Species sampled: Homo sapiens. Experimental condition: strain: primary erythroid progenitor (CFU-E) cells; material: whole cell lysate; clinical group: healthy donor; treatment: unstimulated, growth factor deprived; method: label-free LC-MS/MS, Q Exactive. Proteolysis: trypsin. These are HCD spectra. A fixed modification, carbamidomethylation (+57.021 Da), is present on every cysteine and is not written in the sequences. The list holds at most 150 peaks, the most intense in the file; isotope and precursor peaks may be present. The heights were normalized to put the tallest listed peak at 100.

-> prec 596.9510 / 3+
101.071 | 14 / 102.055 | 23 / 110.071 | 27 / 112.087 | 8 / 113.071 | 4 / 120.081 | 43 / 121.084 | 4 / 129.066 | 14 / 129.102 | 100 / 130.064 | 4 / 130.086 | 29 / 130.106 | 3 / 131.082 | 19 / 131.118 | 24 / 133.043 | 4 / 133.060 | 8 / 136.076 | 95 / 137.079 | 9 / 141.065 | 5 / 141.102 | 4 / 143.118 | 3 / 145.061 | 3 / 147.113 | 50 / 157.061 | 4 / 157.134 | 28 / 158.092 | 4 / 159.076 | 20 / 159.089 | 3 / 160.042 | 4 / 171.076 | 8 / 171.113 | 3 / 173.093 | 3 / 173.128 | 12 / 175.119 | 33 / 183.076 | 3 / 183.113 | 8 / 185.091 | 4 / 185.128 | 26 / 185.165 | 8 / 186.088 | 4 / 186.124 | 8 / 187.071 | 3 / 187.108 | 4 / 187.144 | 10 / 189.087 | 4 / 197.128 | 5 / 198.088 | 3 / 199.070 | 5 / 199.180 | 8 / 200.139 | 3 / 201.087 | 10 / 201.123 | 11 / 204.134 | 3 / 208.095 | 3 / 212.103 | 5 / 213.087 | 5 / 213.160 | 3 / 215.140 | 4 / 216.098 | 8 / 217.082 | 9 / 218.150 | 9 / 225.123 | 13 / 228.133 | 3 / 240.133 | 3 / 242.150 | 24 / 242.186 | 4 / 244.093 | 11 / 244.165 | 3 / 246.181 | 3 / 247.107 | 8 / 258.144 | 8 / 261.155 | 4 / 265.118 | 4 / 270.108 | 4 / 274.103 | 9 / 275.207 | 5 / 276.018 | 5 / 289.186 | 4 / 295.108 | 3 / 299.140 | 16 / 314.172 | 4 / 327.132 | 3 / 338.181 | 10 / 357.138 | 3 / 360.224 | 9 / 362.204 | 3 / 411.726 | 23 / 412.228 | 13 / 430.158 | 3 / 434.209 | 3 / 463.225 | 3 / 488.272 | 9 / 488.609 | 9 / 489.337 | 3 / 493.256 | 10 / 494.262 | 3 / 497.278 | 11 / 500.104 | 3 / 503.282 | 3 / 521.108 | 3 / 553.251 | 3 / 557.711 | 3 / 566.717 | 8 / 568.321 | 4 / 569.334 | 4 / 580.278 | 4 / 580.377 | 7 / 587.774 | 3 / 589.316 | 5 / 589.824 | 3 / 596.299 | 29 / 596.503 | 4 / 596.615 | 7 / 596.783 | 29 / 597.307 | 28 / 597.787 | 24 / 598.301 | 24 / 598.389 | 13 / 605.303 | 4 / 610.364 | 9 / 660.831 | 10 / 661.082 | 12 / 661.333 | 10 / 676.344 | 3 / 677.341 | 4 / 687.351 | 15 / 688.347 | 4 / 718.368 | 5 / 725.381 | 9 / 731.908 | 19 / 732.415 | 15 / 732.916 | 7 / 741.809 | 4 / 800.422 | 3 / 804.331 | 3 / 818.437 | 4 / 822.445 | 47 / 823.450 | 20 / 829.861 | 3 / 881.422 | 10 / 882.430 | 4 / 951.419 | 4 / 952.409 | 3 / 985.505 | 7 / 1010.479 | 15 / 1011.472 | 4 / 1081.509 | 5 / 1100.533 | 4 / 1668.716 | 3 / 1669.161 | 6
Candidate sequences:
* IQN[Deamidated]SSGTDYPDIHAAAK	secure, 98%
Calculated monoisotopic mass: 1787.8326 Da | Matched intensity: 37% | Bond coverage: 10 of 16 | Source protein: Kinetochore-associated protein 1 (KNTC1, P50748) | Organism: Homo sapiens | Stretches of unproven order: I1-Q2, N3-T7, P10-D11
Labelled peaks: y1 147.113; y2 218.150; y3 289.186; y4 360.224; y5 497.278; y6 610.364; y8 822.445; y8(2+) 411.726; y9 985.505; y9(2+) 493.256; y10 1100.533; b2 242.150; b8 804.331; y1-H2O 129.102; y1-NH3 130.086; y2-H2O 200.139; y2-NH3 201.123; y16-NH3(2+) 829.861; b2-NH3 225.123; int(GTD) 274.103; int(PDIH) 463.225; int(PDIHAA) 605.303; Q immonium 101.071; H immonium 110.071; Y immonium 136.076; y1-H2O isotope 130.106; Y immonium isotope 137.079; y8(2+) isotope 412.228; y8 isotope 823.450